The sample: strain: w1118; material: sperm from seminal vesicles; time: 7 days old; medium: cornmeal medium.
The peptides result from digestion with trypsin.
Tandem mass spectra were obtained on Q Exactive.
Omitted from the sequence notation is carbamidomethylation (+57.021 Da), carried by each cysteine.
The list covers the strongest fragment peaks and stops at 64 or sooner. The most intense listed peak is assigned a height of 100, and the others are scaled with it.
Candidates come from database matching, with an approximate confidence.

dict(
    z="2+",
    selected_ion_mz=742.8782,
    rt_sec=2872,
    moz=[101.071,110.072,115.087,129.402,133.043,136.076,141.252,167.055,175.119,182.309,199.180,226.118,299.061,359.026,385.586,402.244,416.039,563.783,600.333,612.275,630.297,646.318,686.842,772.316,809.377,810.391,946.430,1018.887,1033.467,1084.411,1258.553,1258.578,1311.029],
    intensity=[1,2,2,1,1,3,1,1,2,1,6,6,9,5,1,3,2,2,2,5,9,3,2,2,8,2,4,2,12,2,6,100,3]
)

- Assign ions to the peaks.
  175.119: y1, 402.244: y3, 646.318: y5, 809.377: y6, 946.430: y7, 1033.467: y8, 1258.578: y10, 199.180: a2, 226.118: int. PQ, 101.071: Imm-Q, 110.072: Imm-H, 136.076: Imm-Y

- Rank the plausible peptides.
  LLPQSHYEDNLR 99%

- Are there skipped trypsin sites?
  No.

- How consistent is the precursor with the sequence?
  Computed m/z 742.8782, giving -0.1 ppm error.

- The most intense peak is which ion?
  The ion y10 gives the peak at m/z 1258.578; it corresponds to the last 10 residues (PQSHYEDNLR), charge 1+.